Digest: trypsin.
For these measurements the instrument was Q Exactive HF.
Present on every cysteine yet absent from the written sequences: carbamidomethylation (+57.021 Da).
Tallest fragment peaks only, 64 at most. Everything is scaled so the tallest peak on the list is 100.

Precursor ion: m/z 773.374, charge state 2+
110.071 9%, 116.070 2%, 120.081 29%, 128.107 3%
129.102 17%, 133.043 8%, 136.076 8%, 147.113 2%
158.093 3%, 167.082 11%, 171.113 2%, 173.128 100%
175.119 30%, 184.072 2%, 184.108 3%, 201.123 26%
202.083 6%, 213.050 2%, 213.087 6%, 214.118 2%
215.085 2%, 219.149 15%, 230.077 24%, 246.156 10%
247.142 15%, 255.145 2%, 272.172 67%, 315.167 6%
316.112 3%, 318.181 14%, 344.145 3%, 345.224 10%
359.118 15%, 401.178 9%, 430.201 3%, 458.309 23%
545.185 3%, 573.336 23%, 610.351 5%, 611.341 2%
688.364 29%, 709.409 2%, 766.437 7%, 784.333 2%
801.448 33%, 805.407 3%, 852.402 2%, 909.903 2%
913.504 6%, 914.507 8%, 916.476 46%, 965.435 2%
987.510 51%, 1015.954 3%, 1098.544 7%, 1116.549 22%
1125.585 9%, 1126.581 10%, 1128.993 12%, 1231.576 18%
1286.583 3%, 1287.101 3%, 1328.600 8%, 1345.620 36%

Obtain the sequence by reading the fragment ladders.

For the precursor at m/z 773.374 in charge state 2+, the neutral mass is 1544.733 Da.

y ladder (C-terminus first), start = water + proton (19.018):
y1 175.119: +156.101 = R
y2 246.156: +71.037 = A
y3 345.224: +99.068 = V
y4 458.309: +113.085 = L/I
y5 573.336: +115.027 = D
y6 688.364: +115.028 = D
y7 801.448: +113.084 = L/I
y8 916.476: +115.028 = D
y9 987.510: +71.034 = A
y10 1116.549: +129.039 = E
y11 1231.576: +115.027 = D
y12 1345.620: +114.044 = N
From the final y ion to the full peptide (MH+): 200.12 = a gap that could be L/I + S, or T + V

Series: b; read from: N-terminus; start: a proton (1.007):
b2 201.123: +200.116 = a gap that could be L/I + S, or T + V
b3 315.167: +114.044 = N

These steps get as far as {200.116}NDEADLDDLVAR, leaving the gaps open. I and L are not distinguished.

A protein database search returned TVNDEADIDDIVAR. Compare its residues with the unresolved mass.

TV weighs 200.116, for the gap of 200.116.
Its calculated mass is 1544.732 Da, and the precursor gives 1544.733.

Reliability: 99%
Ions assigned:
y1	175.119
y2	246.156
y3	345.224
y4	458.309
y5	573.336
y6	688.364
y7	801.448
y8	916.476
y9	987.510
y10	1116.549
y11	1231.576
y12	1345.620
b2	201.123
b3	315.167
y1-NH3	158.093
y10-H2O	1098.544
y12-NH3	1328.600
a2	173.128
int. VA	171.113
int. ND-CO	202.083
int. VN	214.118
int. ND	230.077
int. DEA	316.112
int. DID	344.145
int. NDE	359.118